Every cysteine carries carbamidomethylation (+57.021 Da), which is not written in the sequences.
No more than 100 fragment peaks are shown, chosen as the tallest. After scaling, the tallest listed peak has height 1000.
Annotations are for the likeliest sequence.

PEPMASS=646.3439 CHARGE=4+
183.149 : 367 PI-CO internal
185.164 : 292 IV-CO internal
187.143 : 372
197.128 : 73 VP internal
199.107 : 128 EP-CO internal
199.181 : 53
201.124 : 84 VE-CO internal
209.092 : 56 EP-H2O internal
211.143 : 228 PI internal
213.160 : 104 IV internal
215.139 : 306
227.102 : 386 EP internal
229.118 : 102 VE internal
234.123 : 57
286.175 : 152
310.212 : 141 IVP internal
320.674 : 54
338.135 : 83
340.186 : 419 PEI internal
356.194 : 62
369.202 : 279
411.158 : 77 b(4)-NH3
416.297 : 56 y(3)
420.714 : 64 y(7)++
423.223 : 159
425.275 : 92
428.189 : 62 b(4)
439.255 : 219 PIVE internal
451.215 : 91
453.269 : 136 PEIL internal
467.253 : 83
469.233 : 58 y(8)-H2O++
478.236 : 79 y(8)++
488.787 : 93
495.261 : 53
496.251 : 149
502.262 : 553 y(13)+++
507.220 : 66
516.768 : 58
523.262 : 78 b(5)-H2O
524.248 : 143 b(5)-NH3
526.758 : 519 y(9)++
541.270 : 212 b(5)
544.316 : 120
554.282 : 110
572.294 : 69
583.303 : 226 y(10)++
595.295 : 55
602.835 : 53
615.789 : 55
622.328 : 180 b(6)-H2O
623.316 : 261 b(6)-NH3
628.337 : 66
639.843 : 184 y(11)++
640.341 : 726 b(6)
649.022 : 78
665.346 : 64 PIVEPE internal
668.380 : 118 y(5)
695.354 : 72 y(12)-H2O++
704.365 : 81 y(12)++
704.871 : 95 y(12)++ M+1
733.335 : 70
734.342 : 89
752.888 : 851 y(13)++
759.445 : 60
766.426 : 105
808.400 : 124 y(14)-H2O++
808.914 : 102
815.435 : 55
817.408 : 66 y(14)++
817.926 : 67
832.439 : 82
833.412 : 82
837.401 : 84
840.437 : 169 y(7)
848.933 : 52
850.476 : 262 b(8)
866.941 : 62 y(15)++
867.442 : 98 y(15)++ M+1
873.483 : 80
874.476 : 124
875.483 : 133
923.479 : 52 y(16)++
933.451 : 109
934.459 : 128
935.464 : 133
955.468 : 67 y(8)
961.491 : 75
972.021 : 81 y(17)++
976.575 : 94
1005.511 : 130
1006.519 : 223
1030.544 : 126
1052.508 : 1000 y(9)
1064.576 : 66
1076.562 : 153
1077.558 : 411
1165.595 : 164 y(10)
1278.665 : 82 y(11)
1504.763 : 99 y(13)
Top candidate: QQNGIVPIVEPEILPDGDHDLKR
Probability correct: 0.99
PTMs: none
Chemical formula: C113H184N32O37
Calculated monoisotopic mass: 2581.3500 Da
Precursor mass error: -1.4 ppm
Explained intensity: 63%
Bond coverage: 15 of 22
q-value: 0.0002
Residues the ladder does not order: Q1-G4, G17-D18, H19-D20, L21-R23

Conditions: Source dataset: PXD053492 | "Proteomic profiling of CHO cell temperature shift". The sample originates from Cricetulus griseus. Recorded for this sample: strain: CHO-K1 (monoclonal antibody producing); material: cells; medium: SFM-II; treatment: temperature shift to 31 °C. The sample was digested using trypsin. MS/MS on Orbitrap Eclipse, fragmentation by HCD.